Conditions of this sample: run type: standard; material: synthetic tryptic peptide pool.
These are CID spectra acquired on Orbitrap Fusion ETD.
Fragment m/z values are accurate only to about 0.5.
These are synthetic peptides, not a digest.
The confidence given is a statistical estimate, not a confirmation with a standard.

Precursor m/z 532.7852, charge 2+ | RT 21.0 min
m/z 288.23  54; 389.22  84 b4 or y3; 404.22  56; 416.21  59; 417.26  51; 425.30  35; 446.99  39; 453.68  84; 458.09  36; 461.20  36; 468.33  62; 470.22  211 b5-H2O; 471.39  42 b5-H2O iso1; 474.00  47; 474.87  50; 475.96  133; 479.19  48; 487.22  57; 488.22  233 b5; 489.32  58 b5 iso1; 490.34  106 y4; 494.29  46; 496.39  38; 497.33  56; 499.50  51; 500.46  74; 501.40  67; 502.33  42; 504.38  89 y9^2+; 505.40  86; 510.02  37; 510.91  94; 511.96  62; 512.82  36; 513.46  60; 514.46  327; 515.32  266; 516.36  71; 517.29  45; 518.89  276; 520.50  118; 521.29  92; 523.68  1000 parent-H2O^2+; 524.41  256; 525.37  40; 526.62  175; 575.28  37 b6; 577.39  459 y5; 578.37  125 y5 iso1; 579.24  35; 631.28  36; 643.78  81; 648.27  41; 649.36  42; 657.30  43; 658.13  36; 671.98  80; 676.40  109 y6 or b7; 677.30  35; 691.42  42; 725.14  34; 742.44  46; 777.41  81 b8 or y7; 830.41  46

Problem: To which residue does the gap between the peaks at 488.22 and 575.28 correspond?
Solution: They sit 87.06 apart, and that matches serine (S) (residue mass 87.03).

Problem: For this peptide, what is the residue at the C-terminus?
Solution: It is arginine (R).

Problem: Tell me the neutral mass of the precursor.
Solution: 1063.556 Da [(m/z − 1.00728) × 2].

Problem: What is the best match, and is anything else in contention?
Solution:
1) GTETVSTTLR, probability 99%

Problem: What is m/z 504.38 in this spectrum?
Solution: m/z 504.38 is assigned as y9^2+, that is, the last 9 residues (TETVSTTLR), charge 2+.

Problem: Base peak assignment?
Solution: The identity of the m/z 523.68 peak is parent-H2O^2+: the whole peptide after loss of water.

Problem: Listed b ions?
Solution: b5 and b6.

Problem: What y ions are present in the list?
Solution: y4, y5 and y9.